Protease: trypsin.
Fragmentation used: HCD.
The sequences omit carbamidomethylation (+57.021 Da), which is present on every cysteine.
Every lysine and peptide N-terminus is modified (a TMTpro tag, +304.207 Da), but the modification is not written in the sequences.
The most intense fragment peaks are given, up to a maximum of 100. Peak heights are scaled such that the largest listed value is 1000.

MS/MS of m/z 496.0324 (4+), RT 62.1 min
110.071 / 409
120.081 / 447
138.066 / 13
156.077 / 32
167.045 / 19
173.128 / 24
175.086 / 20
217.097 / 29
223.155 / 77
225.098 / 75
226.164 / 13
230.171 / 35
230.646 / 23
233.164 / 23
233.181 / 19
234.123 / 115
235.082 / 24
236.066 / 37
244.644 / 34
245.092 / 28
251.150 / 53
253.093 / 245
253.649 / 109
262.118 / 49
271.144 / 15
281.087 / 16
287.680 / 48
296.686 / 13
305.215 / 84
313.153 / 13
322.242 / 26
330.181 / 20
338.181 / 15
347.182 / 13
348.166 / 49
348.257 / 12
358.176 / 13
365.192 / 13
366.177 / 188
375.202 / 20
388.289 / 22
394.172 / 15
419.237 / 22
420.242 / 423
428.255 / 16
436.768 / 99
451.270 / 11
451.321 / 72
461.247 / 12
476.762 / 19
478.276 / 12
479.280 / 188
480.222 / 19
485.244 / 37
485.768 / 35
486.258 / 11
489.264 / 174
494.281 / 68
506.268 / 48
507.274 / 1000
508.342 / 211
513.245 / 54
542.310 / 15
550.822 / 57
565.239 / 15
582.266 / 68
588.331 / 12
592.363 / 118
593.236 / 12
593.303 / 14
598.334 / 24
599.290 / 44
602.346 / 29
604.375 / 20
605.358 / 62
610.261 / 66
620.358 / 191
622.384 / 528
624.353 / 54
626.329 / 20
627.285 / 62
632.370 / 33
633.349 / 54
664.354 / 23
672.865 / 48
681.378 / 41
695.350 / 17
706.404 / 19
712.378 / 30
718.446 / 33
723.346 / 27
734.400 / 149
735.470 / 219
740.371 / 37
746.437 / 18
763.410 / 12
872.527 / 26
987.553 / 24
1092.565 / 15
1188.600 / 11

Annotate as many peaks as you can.
451.321 y1
226.164 y1²⁺
508.342 y2
622.384 y3
735.470 y4
872.527 y5
436.768 y5²⁺
987.553 y6
494.281 y6²⁺
550.822 y7²⁺
624.353 y8²⁺
681.378 y9²⁺
420.242 b1
507.274 b2
620.358 b3
734.400 b4
604.375 y3-H2O
605.358 y3-NH3
718.446 y4-NH3
428.255 y5-NH3²⁺
485.768 y6-NH3²⁺
542.310 y7-NH3²⁺
672.865 y9-NH3²⁺
489.264 b2-H2O
602.346 b3-H2O
479.280 a2
592.363 a3
706.404 a4
223.155 internal HI-CO
225.098 internal DH-CO
234.123 internal NF-CO
251.150 internal HI
253.093 internal DH
262.118 internal NF
365.192 internal HIN
366.177 internal LDH
375.202 internal INF
480.222 internal DHIN
513.245 internal FLDH
110.071 immonium H
120.081 immonium F
305.215 intact tag

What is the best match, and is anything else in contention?
DSINFLDHINGK (prob. 99%)

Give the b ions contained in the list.
b1, b2, b3 and b4.

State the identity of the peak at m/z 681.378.
m/z 681.378 is assigned as y9²⁺, that is, the last 9 residues (NFLDHINGK), charge 2+.